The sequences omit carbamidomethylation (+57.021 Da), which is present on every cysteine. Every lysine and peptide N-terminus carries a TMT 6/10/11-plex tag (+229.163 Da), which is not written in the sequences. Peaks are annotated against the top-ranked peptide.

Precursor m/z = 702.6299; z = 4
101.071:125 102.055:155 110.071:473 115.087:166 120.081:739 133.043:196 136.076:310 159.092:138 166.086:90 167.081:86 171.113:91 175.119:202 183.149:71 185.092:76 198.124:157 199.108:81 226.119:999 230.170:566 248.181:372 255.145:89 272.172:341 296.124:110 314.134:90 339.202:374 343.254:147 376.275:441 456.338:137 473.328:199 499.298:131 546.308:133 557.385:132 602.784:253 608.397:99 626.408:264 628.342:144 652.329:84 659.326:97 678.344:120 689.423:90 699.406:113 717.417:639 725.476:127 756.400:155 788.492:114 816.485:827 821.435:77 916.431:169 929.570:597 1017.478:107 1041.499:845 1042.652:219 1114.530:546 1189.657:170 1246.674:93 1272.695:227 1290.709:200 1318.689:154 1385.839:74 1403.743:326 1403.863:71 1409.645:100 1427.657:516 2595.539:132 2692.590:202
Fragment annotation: {"y1 +R": 175.12, "y2 +P": 272.17, "y4 +NL": 499.30, "y5 +E": 628.34, "y6 +Q": 756.40, "y7 +C": 916.43, "y8 +T": 1017.48, "y9 +P": 1114.53, "y12 +PSE": 1427.66, "b1 +I": 343.25, "b2 +L": 456.34, "b3 +T": 557.39, "b4 +C": 717.42, "b5 +V": 816.49, "b6 +L": 929.57, "b7 +L": 1042.65, "y2-NH3": 255.15, "y12-H2O": 1409.65, "b4-H2O": 699.41, "a4": 689.42, "a5": 788.49, "internal PSE-H2O": 296.12, "internal PSE": 314.13, "internal LPQ": 339.20, "internal PQLPSE": 652.33, "Q immonium": 101.07, "E immonium": 102.06, "C(cam) immonium": 133.04, "cleaved tag": 230.17}
Best hit: ILTCVLLPQLPSEPTCQENLPR
Confidence: 99%
Modified residues: only the fixed ones
Molecular formula: C120[13C]4H208N31[15N]O37S2
Theoretical neutral mass: 2806.4924 Da
Precursor mass error: -0.7 ppm
Cleavages seen: 16 of 21
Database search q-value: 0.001
Order taken from the database: P8-L10, P11-E13, N19-L20

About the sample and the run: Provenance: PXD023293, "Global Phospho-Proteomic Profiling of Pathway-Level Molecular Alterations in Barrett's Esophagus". The sample was prepared from Homo sapiens. Peptides were generated by digestion with trypsin. The instrument used was Q Exactive HF-X. The software merged each recognised isotope cluster into one peak at charge 1.